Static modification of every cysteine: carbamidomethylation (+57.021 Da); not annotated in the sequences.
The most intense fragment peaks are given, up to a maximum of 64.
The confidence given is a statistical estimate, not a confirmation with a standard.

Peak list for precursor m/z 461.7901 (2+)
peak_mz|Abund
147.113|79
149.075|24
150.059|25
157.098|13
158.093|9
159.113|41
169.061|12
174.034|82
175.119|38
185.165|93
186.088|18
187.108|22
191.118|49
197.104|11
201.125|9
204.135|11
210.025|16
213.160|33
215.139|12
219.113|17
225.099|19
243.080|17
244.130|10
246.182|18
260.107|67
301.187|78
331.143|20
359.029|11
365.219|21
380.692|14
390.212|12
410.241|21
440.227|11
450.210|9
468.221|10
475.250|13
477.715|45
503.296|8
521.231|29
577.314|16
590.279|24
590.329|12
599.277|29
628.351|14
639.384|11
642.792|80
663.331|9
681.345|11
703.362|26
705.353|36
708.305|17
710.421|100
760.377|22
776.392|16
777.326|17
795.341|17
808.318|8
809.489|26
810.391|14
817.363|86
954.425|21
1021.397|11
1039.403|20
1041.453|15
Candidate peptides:
  IVAE[-18.0106]VKPGK | likely, 65%
Measured neutral mass: 921.566 Da
Fragment annotation: y7 = 710.421 | a2 = 185.165 | y1 = 147.113 | y3 = 301.187 | b2 = 213.160 | y8 = 809.489 | y2-NH3 = 187.108 | internal AE[-18.0106]VK = 410.241 | y2 = 204.135 | y6 = 639.384

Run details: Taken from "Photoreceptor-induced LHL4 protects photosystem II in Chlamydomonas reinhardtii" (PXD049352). Organism(s): Chlamydomonas reinhardtii. The proteins were cleaved with trypsin. Data acquired on Orbitrap Exploris 480.